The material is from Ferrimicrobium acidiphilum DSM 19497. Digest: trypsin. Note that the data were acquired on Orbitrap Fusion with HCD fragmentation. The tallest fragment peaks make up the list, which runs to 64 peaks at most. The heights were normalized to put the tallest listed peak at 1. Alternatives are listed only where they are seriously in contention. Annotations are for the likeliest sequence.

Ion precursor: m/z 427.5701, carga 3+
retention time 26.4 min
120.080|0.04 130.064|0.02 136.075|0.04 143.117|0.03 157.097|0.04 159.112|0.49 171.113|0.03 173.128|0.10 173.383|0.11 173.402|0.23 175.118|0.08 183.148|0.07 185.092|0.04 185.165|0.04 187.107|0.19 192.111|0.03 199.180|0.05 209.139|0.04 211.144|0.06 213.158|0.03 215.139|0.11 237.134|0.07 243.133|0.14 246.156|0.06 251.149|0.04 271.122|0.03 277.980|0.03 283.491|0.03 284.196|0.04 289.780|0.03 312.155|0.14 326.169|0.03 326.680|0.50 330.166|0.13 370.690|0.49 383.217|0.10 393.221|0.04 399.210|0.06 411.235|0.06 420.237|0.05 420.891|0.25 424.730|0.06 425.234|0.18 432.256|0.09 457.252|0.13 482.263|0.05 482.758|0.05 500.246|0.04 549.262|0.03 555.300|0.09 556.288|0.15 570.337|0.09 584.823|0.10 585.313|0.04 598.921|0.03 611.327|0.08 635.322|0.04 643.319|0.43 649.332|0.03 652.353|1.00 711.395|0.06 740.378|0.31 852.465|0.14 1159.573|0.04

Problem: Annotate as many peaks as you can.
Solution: [(159.112, "a2"), (175.118, "y1"), (187.107, "b2"), (312.155, "LES-H2O internal"), (326.680, "y6++"), (330.166, "LES internal"), (383.217, "y7++"), (399.210, "y3"), (555.300, "y5"), (635.322, "y6-NH3"), (652.353, "y6"), (852.465, "y8")]

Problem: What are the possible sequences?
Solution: SVLESIPGVHSR
Posterior probability: 99%

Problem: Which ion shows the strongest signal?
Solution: The m/z 652.353 peak is y6, meaning the last 6 residues (PGVHSR), charge 1+.